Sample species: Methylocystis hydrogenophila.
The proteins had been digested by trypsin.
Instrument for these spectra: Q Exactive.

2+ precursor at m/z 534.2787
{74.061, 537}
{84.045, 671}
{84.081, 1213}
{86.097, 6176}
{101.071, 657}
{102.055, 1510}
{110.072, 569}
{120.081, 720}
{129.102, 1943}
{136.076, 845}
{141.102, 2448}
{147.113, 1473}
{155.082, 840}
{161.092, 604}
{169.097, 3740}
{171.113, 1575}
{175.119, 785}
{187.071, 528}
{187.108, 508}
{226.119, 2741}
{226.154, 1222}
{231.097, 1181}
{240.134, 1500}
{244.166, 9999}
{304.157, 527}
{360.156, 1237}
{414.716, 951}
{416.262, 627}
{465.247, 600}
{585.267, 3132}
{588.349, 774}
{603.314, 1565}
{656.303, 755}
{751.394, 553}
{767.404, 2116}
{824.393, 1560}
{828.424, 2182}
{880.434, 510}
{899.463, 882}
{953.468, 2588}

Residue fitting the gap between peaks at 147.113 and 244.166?
A gap of 97.053 fits proline (P), residue mass 97.053.

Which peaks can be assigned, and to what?
147.113 (y1), 244.166 (y2), 603.314 (y5), 828.424 (y7), 414.716 (y7++), 899.463 (y8), 169.097 (b2), 240.134 (b3), 465.247 (b5), 824.393 (b8), 129.102 (y1-H2O), 226.154 (y2-H2O), 141.102 (a2), 226.119 (int. PQ), 360.156 (int. PFD), 585.267 (int. PQPFD), 84.045 (Imm-Q-NH3), 84.081 (Imm-K-NH3), 101.071 (Imm-Q), 120.081 (Imm-F)

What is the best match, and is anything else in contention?
APAPQPFDPK
Posterior probability: 0.99

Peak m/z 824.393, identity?
Peak m/z 824.393 -> b8: the first 8 residues (APAPQPFD), charge 1+.